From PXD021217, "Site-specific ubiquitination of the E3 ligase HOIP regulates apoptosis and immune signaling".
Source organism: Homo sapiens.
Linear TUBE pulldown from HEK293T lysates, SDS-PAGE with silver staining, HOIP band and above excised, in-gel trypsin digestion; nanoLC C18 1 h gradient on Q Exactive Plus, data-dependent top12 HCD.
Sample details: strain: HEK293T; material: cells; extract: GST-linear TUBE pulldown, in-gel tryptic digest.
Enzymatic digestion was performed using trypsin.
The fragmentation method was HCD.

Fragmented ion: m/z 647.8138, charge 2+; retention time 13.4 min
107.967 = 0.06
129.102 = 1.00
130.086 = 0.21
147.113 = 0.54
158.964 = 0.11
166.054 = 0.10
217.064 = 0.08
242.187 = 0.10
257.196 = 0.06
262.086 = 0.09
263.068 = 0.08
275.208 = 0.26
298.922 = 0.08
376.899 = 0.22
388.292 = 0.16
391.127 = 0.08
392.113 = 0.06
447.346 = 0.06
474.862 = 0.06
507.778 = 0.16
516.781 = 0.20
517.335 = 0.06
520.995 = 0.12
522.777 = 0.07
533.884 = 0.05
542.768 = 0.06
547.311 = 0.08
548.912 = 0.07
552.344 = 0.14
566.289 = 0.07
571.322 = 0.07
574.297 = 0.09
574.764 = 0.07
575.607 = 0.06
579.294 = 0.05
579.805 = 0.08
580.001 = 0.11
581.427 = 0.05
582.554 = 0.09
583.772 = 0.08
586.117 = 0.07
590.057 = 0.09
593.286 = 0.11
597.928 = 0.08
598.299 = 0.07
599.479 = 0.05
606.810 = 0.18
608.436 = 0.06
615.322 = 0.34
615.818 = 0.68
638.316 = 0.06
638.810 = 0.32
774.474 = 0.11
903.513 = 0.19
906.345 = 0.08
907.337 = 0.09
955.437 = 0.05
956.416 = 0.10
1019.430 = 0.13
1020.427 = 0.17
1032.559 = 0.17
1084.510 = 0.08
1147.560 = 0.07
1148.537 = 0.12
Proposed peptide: M[+15.9949]N[+0.9840]EEKEELKK
How sure: firm
Not ruled out: none close
Precursor mass error: +0.6 ppm
Bond coverage: 8 of 9
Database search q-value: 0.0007
Protein match: TNFAIP3-interacting protein 1 (TNIP1, Q15025)
Residues: 483-492
Species: Homo sapiens
Precursor neutral mass: 1293.613 Da
Labelled peaks: 129.10 = y1-H2O, 615.82 = precursor-CH4SO^2, 147.11 = y1, 638.81 = precursor-H2O^2, 275.21 = y2, 130.09 = y1-NH3, 516.78 = y8^2, 903.51 = y7, 1020.43 = b8, 1032.56 = y8, 507.78 = y8-H2O^2, 388.29 = y3, 774.47 = y6, 956.42 = b8-CH4SO, 574.30 = y9^2, 907.34 = b7, 1084.51 = b9-CH4SO, 263.07 = b2, 574.76 = b9^2, 392.11 = b3, 257.20 = y2-H2O, 517.34 = y4